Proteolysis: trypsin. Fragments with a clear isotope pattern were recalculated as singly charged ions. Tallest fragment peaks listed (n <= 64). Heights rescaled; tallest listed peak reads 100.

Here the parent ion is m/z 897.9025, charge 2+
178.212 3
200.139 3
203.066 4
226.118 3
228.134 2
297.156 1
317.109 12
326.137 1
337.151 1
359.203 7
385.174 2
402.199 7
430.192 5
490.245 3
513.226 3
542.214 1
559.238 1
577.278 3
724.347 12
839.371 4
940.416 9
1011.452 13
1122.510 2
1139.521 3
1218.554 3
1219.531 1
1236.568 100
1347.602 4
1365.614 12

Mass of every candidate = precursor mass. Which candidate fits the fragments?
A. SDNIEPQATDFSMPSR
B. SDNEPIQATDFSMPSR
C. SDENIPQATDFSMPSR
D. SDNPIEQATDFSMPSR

A; SDNIEPQATDFSMPSR.

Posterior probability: 0.99
Fragment annotation: internal NI-CO 200.139; b2 203.066; internal PQ 226.118; internal NI 228.134; internal PQA 297.156; b3 317.109; y3 359.203; a4 402.199; b4 430.192; y4 490.245; b5-NH3 542.214; b5 559.238; y5 577.278; y6 724.347; y7 839.371; y8 940.416; y9 1011.452; y10 1139.521; y11-H2O 1218.554; y11-NH3 1219.531; y11 1236.568; y12-H2O 1347.602; y12 1365.614